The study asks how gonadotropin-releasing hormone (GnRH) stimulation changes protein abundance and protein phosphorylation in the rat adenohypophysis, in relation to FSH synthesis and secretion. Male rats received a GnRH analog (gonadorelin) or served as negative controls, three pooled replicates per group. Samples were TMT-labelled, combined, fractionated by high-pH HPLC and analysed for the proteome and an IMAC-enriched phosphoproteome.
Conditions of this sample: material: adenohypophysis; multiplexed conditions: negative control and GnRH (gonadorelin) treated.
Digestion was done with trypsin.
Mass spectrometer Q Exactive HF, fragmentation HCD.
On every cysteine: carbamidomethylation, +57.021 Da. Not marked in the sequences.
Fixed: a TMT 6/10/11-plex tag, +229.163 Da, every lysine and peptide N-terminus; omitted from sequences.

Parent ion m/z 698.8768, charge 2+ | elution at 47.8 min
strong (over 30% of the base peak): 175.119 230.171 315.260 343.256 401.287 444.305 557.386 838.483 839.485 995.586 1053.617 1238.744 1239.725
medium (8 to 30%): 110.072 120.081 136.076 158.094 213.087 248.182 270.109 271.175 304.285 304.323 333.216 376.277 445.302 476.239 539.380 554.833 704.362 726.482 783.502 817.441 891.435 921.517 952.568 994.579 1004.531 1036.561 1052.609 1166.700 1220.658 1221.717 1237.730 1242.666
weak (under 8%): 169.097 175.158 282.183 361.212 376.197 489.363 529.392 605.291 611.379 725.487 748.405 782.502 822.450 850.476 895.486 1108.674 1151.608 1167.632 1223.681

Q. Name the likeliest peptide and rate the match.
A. MDASLGSLFAR, confident

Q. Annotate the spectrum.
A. 175.119 is y1 +R; 850.476 is y8; 921.517 is y9 +A; 361.212 is b1 +M; 476.239 is b2 +D; 1004.531 is b8; 1151.608 is b9 +F; 158.094 is y1-NH3; 376.197 is y3-NH3; 333.216 is a1; 120.081 is imm. F; 230.171 is whole tag

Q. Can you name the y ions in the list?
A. y1, y8 and y9.

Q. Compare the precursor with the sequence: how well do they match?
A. theoretical_mz=698.8764; error=+0.5 ppm.